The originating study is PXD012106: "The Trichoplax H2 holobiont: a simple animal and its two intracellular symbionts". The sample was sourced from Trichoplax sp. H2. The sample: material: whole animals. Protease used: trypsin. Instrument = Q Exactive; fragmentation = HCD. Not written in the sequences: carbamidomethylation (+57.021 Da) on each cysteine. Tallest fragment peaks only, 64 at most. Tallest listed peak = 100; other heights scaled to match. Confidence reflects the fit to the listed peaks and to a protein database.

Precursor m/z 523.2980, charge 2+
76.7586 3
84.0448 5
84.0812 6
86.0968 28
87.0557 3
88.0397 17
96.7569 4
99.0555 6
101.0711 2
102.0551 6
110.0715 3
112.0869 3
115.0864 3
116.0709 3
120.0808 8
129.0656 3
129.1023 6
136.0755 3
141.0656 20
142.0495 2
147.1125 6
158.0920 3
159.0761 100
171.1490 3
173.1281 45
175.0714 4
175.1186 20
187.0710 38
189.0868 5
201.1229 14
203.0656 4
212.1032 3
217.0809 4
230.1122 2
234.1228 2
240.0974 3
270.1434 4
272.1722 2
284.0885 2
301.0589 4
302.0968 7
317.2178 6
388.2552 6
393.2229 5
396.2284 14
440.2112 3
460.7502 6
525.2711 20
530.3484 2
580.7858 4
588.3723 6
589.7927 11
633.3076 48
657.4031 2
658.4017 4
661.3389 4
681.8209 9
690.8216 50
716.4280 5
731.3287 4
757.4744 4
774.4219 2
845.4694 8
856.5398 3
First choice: SLEQSIAGLK
Probability: 0.99
Could also be: none
Theoretical neutral mass: 1044.5815 Da
Cleavages seen: 6 of 9
From protein: Actin-related protein 2/3 complex subunit (TRIADDRAFT_60814, B3S988)
Assigned peaks:
76.7586 3 ?
84.0448 5 immonium E-18
84.0812 6 immonium K-17
86.0968 28 immonium L/I
87.0557 3 ?
88.0397 17 ?
96.7569 4 ?
99.0555 6 ?
101.0711 2 immonium Q
102.0551 6 immonium E
110.0715 3 ?
112.0869 3 ?
115.0864 3 ?
116.0709 3 ?
120.0808 8 ?
129.0656 3 ?
129.1023 6 y1-18
136.0755 3 ?
141.0656 20 ?
142.0495 2 ?
147.1125 6 y1
158.0920 3 ?
159.0761 100 ?
171.1490 3 ?
173.1281 45 a2
175.0714 4 ?
175.1186 20 ?
187.0710 38 ?
189.0868 5 ?
201.1229 14 b2
203.0656 4 ?
212.1032 3 ?
217.0809 4 ?
230.1122 2 ?
234.1228 2 ?
240.0974 3 ?
270.1434 4 ?
272.1722 2 ?
284.0885 2 ?
301.0589 4 ?
302.0968 7 ?
317.2178 6 y3
388.2552 6 y4
393.2229 5 ?
396.2284 14 ?
440.2112 3 b4-18
460.7502 6 ?
525.2711 20 ?
530.3484 2 ?
580.7858 4 ?
588.3723 6 y6
589.7927 11 ?
633.3076 48 ?
657.4031 2 ?
658.4017 4 ?
661.3389 4 ?
681.8209 9 ?
690.8216 50 ?
716.4280 5 y7
731.3287 4 ?
757.4744 4 ?
774.4219 2 ?
845.4694 8 y8
856.5398 3 ?